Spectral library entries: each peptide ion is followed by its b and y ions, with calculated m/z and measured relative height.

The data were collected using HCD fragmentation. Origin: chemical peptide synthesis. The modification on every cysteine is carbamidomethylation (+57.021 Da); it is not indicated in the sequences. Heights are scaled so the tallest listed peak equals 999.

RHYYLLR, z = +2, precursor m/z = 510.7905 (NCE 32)
    175.12 Th / 999 [y1]
    288.20 Th / 40 [y2]
    294.17 Th / 40 [b2]
    310.65 Th / 110 [b4++]
    367.19 Th / 120 [b5++]
    401.29 Th / 30 [y3]
    423.73 Th / 40 [b6++]
    432.74 Th / 290 [y6++]
    457.23 Th / 90 [b3]
    564.35 Th / 160 [y4]
    620.29 Th / 210 [b4]
    727.41 Th / 410 [y5]
    733.38 Th / 470 [b5]
    846.46 Th / 440 [b6]
    864.47 Th / 799 [y6]

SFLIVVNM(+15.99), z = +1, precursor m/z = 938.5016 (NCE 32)
    166.05 Th / 140 [y1]
    235.11 Th / 310 [b2]
    280.10 Th / 390 [y2]
    348.19 Th / 999 [b3]
    379.16 Th / 130 [y3]
    461.28 Th / 559 [b4]
    560.34 Th / 150 [b5]

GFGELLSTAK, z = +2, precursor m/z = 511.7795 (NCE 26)
    147.11 Th / 50 [y1]
    205.10 Th / 240 [b2]
    218.15 Th / 50 [y2]
    262.12 Th / 90 [b3]
    319.20 Th / 60 [y3]
    391.16 Th / 60 [b4]
    406.23 Th / 200 [y4]
    483.27 Th / 50 [y9++]
    504.25 Th / 40 [b5]
    519.31 Th / 250 [y5]
    617.33 Th / 20 [b6]
    632.40 Th / 310 [y6]
    761.44 Th / 100 [y7]
    818.46 Th / 999 [y8]

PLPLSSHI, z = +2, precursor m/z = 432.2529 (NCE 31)
    132.10 Th / 50 [y1]
    211.14 Th / 410 [b2]
    269.16 Th / 430 [y2]
    327.18 Th / 390 [y6++]
    356.19 Th / 170 [y3]
    443.22 Th / 350 [y4]
    556.31 Th / 230 [y5]
    653.36 Th / 999 [y6]
    766.45 Th / 50 [y7]

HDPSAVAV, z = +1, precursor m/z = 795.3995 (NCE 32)
    189.12 Th / 30 [y2]
    253.09 Th / 999 [b2]
    288.19 Th / 10 [y3]
    350.15 Th / 20 [b3]
    359.23 Th / 20 [y4]
    437.18 Th / 100 [b4]
    508.22 Th / 340 [b5]
    543.31 Th / 480 [y6]
    607.28 Th / 579 [b6]
    658.34 Th / 20 [y7]
    678.32 Th / 260 [b7]